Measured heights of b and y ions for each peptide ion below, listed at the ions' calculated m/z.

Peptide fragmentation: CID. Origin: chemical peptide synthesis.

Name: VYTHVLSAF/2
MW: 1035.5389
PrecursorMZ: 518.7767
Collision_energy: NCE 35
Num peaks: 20
166.086 63 y1+
237.123 24 y2+
251.126 1 b4++
263.139 20 b2+
324.155 24 y3+
337.187 1 y6++
357.203 2 b6++
364.187 1 b3+
436.237 37 b8++
437.239 21 y4+
469.243 4 y8++
501.246 24 b4+
536.308 3 y5+
600.314 16 b5+
673.367 2 y6+
713.398 73 b6+
774.414 44 y7+
800.430 36 b7+
871.467 100 b8+
937.478 4 y8+

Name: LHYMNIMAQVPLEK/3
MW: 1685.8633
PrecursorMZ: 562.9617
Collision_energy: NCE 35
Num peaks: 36
195.123 1 y3++
243.650 2 y4++
251.150 1 b2+
273.131 1 b4++
276.155 1 y2+
293.184 1 y5++
330.152 1 b5++
357.213 8 y6++
386.694 16 b6++
389.239 1 y3+
392.732 28 y7++
414.214 12 b3+
452.214 37 b7++
458.252 31 y8++
486.292 61 y4+
487.733 49 b8++
514.794 2 y9++
545.254 39 b4+
551.762 40 b9++
571.816 1 y10++
585.361 45 y5+
601.296 69 b10++
637.336 1 y11++
659.297 9 b5+
706.365 4 b12++
713.419 58 y6+
718.867 3 y12++
772.381 70 b6+
784.456 100 y7+
787.397 1 y13++
903.422 23 b7+
915.497 16 y8+
974.459 6 b8+
1028.581 1 y9+
1102.517 3 b9+
1201.586 1 b10+

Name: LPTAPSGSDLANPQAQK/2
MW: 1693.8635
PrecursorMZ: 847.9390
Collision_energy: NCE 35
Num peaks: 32
275.171 2 y2+
312.192 2 b3+
346.208 4 y3+
383.229 10 b4+
474.267 1 y4+
536.275 2 y10++
567.314 3 b6+
571.320 35 y5+
624.335 1 b7+
656.828 33 y13++
685.363 19 y6+
692.347 13 y14++
711.367 2 b8+
742.871 5 y15++
756.400 13 y7+
791.397 30 y16++
826.394 10 b9+
869.484 13 y8+
939.478 2 b10+
984.511 9 y9+
1010.515 7 b11+
1071.543 5 y10+
1124.558 21 b12+
1128.564 9 y11+
1215.596 9 y12+
1221.611 1 b13+
1312.649 100 y13+
1349.670 2 b14+
1383.686 8 y14+
1420.707 4 b15+
1484.734 8 y15+
1548.765 3 b16+

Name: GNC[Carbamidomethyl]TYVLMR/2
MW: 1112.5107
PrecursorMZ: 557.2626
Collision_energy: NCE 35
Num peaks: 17
172.072 5 b2+
175.119 11 y1+
306.159 39 y2+
332.102 24 b3+
341.191 9 y5++
419.243 69 y3+
433.150 12 b4+
471.730 100 y7++
518.312 65 y4+
528.752 5 y8++
596.213 20 b5+
681.375 57 y5+
695.282 22 b6+
782.423 63 y6+
808.366 24 b7+
939.406 16 b8+
942.454 28 y7+

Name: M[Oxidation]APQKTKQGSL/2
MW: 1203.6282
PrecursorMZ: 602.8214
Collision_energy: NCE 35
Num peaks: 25
219.080 8 b2+
219.134 8 y2+
276.155 2 y3+
316.133 1 b3+
337.171 1 b6++
401.218 1 b7++
404.214 6 y4+
444.191 3 b4+
445.259 3 y8++
465.247 11 b8++
493.758 100 b9++
493.785 100 y9++
529.304 8 y10++
532.309 7 y5+
537.274 10 b10++
572.286 6 b5+
633.357 10 y6+
673.334 3 b6+
761.452 8 y7+
801.429 12 b7+
889.510 1 y8+
929.487 3 b8+
986.509 29 b9+
986.563 29 y9+
1057.600 1 y10+

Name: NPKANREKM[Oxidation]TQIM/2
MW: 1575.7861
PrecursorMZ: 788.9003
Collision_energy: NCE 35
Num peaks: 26
263.142 2 y2+
340.198 1 b3+
391.201 1 y3+
405.714 1 b7++
411.235 1 b4+
492.249 1 y4+
525.278 1 b5+
583.786 1 y9++
593.803 3 b10++
639.284 1 y5+
657.833 32 b11++
681.379 2 b6+
683.352 29 y11++
714.375 100 b12++
731.879 10 y12++
767.379 9 y6+
810.422 5 b7+
896.422 1 y7+
938.517 13 b8+
1052.523 2 y8+
1085.552 5 b9+
1166.566 2 y9+
1186.600 2 b10+
1237.603 6 y10+
1314.658 1 b11+
1365.698 1 y11+

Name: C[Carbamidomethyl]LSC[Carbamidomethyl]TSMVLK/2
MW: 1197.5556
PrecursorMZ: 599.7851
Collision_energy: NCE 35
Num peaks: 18
260.197 10 y2+
274.122 24 b2+
289.173 2 y5++
359.265 36 y3+
361.154 9 b3+
463.228 10 y8++
490.306 14 y4+
521.185 9 b4+
577.338 100 y5+
622.232 5 b5+
678.385 8 y6+
709.264 5 b6+
838.416 18 y7+
840.305 3 b7+
925.448 81 y8+
939.373 8 b8+
1038.532 2 y9+
1052.457 15 b9+

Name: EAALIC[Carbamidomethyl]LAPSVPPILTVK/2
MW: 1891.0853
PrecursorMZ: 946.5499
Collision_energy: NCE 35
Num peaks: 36
272.124 1 b3+
347.229 1 y3+
385.208 1 b4+
460.313 3 y4+
477.305 1 y9++
498.292 4 b5+
561.350 1 y11++
573.397 1 y5+
658.323 7 b6+
670.450 2 y6+
697.907 1 y13++
754.449 3 y14++
767.503 37 y7+
771.407 10 b7+
810.992 3 y15++
842.444 46 b8+
846.510 3 y16++
866.571 3 y8+
882.029 6 y17++
953.603 1 y9+
1026.529 2 b10+
1050.656 100 y10+
1121.693 24 y11+
1125.597 14 b11+
1222.650 1 b12+
1234.777 7 y12+
1319.703 1 b13+
1394.808 12 y13+
1432.787 3 b14+
1507.892 1 y14+
1545.871 2 b15+
1620.976 1 y15+
1646.919 1 b16+
1692.013 1 y16+
1745.987 1 b17+
1763.050 1 y17+

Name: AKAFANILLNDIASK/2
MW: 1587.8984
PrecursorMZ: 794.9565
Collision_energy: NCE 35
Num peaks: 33
234.145 8 y2+
271.176 3 b3+
305.182 9 y3+
415.250 1 b8++
418.245 39 b4+
418.266 39 y4+
437.256 1 y8++
471.792 3 b9++
489.282 12 b5+
533.293 10 y5+
586.327 13 b11++
586.338 13 y11++
603.325 13 b6+
647.336 33 y6+
659.872 4 y12++
678.388 2 b13++
695.390 2 y13++
716.409 34 b7+
759.438 12 y14++
760.420 64 y7+
829.493 25 b8+
873.504 100 y8+
942.577 21 b9+
986.588 27 y9+
1056.620 11 b10+
1100.631 52 y10+
1171.647 90 b11+
1171.668 90 y11+
1284.731 22 b12+
1318.737 38 y12+
1355.768 19 b13+
1389.774 48 y13+
1442.800 10 b14+

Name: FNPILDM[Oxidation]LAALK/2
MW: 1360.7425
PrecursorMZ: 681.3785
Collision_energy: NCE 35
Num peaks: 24
260.197 1 y2+
262.119 6 b2+
331.234 5 y3+
359.171 1 b3+
389.212 1 y7++
402.271 2 y4+
472.255 3 b4+
502.296 1 y9++
515.355 1 y5+
550.823 100 y10++
585.340 3 b5+
607.844 2 y11++
662.391 2 y6+
700.366 1 b6+
777.417 9 y7+
847.402 1 b7+
890.502 10 y8+
960.486 2 b8+
1003.586 2 y9+
1031.523 7 b9+
1100.638 25 y10+
1102.560 3 b10+
1214.681 1 y11+
1215.644 5 b11+